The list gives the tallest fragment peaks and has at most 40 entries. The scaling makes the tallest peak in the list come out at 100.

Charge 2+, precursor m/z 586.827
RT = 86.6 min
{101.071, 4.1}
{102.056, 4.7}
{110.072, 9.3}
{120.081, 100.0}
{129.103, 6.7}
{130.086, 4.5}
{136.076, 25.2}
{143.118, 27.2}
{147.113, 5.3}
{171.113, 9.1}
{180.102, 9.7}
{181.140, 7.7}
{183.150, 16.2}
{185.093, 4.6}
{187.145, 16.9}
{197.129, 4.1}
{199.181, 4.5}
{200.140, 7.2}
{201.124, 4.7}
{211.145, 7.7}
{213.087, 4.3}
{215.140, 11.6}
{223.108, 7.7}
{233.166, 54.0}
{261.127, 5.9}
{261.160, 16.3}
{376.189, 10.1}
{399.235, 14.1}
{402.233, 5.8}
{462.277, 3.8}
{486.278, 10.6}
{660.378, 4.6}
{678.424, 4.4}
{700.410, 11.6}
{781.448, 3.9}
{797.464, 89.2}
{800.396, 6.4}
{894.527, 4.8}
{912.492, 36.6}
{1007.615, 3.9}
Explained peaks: 181.140 is y1 +R[+6.0201], 486.278 is y4 +GTF, 700.410 is y6 +IT, 797.464 is y7 +P, 399.235 is y7^2, 912.492 is y8 +D, 261.160 is b2 +FL, 376.189 is b3 +D, 233.166 is a2, 183.150 is int(PI-CO), 185.093 is int(DP-CO), 187.145 is int(IT-CO), 197.129 is int(IT-H2O), 211.145 is int(PI), 213.087 is int(DP), 215.140 is int(IT), 120.081 is imm F
Call: FLDPITGTFR[+6.0201] (prob. 99%)
Chemical formula: C49[13C]6H83N13O15 | Explained intensity: 71% | Protein match: Ubiquitin carboxyl-terminal hydrolase 8 (USP8, P40818) | Organism: Homo sapiens | Measured neutral mass: 1171.639 Da

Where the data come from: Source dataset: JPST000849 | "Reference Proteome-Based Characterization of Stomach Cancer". Species: Homo sapiens. Proteins were digested with trypsin. MS instrument: Q Exactive | fragmentation: HCD.